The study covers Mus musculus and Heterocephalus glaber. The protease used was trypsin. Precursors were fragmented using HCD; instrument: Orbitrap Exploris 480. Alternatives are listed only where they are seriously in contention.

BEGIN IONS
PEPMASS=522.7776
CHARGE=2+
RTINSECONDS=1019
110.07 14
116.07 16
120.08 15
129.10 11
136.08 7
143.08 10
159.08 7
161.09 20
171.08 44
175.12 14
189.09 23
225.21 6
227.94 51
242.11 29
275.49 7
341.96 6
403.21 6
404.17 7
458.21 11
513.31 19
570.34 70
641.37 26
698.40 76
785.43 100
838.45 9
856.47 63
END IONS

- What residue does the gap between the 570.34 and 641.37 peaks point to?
  Here the gap is 71.03, a match for alanine (A) with its residue mass of 71.04.

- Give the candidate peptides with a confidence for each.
  STASGAGPQLR - very strong

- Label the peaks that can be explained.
  159.08 internal AS; 161.09 a2; 171.08 b2-H2O; 175.12 y1; 189.09 b2; 242.11 b3-H2O; 513.31 y4; 570.34 y5; 641.37 y6; 698.40 y7; 785.43 y8; 838.45 y9-H2O; 856.47 y9

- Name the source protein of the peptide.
  Thymidine kinase 2, mitochondrial (TK2, G5BDG5, Heterocephalus glaber), residues 24 to 34.